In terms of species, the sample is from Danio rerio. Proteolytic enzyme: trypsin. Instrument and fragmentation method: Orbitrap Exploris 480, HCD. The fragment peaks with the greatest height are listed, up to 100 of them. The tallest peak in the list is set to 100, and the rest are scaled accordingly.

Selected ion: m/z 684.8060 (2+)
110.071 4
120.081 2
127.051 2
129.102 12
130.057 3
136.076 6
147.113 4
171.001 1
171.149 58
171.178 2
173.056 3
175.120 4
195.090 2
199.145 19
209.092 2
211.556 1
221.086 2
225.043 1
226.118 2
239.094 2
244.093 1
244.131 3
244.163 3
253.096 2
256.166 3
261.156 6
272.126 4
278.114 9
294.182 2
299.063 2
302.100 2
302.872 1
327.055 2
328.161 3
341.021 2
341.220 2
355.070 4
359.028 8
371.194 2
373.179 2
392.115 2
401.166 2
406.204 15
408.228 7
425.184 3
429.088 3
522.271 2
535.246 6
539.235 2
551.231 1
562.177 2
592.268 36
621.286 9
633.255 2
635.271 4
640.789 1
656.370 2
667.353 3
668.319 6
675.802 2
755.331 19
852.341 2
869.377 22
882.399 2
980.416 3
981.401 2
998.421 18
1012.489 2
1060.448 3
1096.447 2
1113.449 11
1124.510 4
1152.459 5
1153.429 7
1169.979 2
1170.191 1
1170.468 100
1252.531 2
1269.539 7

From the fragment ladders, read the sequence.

The precursor's neutral mass is 1367.597 Da, given m/z 684.8060 and charge 2+.

The y series is read from the C-terminus and starts from water plus a proton (19.018):
y1 175.120: +156.102 = R
y 406.204: +231.084 = a gap that may be A + C(+57.02) (this step gives no order)
y 535.246: +129.042 = E
y 592.268: +57.022 = G
y 755.331: +163.063 = Y
y 869.377: +114.046 = N
y 998.421: +129.044 = E
y 1113.449: +115.028 = D
y 1170.468: +57.019 = G
y 1269.539: +99.071 = V
Subtract the last y ion from the whole peptide (MH+): 99.07 = V

b-ion series, N-terminus onward, starting at 1.007 (a proton):
b2 199.145: +198.138 = a gap consistent with V + V
b3 256.166: +57.021 = G
b4 371.194: +115.028 = D

Sequence with mass gaps: VVGDENYGE<gap 231.084>R.

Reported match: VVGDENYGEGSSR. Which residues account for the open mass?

231.084 = GSS (calculated 231.086)
Whole peptide: calculated 1367.595 Da, measured 1367.597.

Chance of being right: 99%
Explained peaks: imm(Y) = 136.076 | a2 = 171.149 | internal GD = 173.056 | y1 = 175.120 | b2 = 199.145 | internal EN = 244.093 | b3 = 256.166 | internal VGD = 272.126 | internal NY = 278.114 | internal GDE = 302.100 | b4 = 371.194 | internal VGDE = 401.166 | y4 = 406.204 | y5 = 535.246 | y6 = 592.268 | y12 2+ = 635.271 | prec-H2O 2+ = 675.802 | y7 = 755.331 | y8 = 869.377 | y9-H2O = 980.416 | y9-NH3 = 981.401 | y9 = 998.421 | y10 = 1113.449 | y11-H2O = 1152.459 | y11 = 1170.468 | y12 = 1269.539